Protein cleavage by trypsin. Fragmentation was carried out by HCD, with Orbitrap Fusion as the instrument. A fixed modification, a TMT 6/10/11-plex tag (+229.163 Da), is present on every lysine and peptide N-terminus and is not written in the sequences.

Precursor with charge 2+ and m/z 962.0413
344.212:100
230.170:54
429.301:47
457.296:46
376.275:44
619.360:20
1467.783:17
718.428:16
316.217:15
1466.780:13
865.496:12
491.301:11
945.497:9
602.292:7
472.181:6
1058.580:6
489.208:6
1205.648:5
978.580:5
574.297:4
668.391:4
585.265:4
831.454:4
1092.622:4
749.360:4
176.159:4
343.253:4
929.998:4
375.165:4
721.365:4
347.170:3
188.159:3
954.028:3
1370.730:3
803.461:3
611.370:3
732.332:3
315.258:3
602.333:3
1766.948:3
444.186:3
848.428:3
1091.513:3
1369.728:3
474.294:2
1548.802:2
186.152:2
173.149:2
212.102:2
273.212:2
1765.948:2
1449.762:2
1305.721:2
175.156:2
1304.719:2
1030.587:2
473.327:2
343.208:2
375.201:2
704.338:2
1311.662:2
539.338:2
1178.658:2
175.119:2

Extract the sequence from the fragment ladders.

Neutral mass 1922.068 Da (precursor m/z 962.0413, 2+).

The y series goes from the C-terminus, and its starting value is water plus a proton (19.018):
y1 376.275: +357.257 = K(+229.16)
y2 491.301: +115.026 = D
y3 619.360: +128.059 = Q
y4 718.428: +99.068 = V
y5 865.496: +147.068 = F
y6 978.580: +113.084 = L/I
y7 1092.622: +114.042 = N
y? 1369.728: +277.106 = perhaps N + Y (order unknown)
y? 1466.780: +97.052 = P
Whole peptide (MH+) minus the last y ion: 456.30 = perhaps A + R, or L/I + N, or Q + V, after taking off the terminal +229.16 (order unknown)

b series (read from the N-terminus; start 1.007, a proton):
b1 344.212: +343.205 = N with the terminal +229.16
b2 457.296: +113.084 = L/I
b4 611.370: +154.074 = perhaps G + P (order unknown)
b5 668.391: +57.021 = G
b6 831.454: +163.063 = Y
b7 945.497: +114.043 = N
b8 1058.580: +113.083 = L/I
b9 1205.648: +147.068 = F
b10 1304.719: +99.071 = V
Gap between the last b ion and the whole peptide (MH+, less water): 600.35 = a gap of unknown composition

Between the cleavages of b 611.370 and y 1369.728, by the precursor mass: 57.02 = G

The matching sequence is NIPGGYNLFVQDK, which has a calculated mass of 1922.067 Da. The ladders do not distinguish L from I.

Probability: 0.99
Annotated peaks: [(376.275, "y_1"), (491.301, "y_2"), (619.360, "y_3"), (718.428, "y_4"), (865.496, "y_5"), (978.580, "y_6"), (1092.622, "y_7"), (1369.728, "y_10"), (1466.780, "y_11"), (344.212, "b_1"), (457.296, "b_2"), (611.370, "b_4"), (668.391, "b_5"), (831.454, "b_6"), (945.497, "b_7"), (1058.580, "b_8"), (1205.648, "b_9"), (1304.719, "b_10"), (602.333, "y_3-NH3"), (1449.762, "y_11-NH3"), (316.217, "a_1"), (429.301, "a_2"), (803.461, "a_6"), (1030.587, "a_8"), (212.102, "PGG internal"), (375.165, "PGGY internal"), (375.201, "NLF internal"), (489.208, "PGGYN internal"), (602.292, "PGGYNL internal"), (230.170, "tag ion"), (1305.721, "b_10 13C"), (1370.730, "y_10 13C"), (1467.783, "y_11 13C")]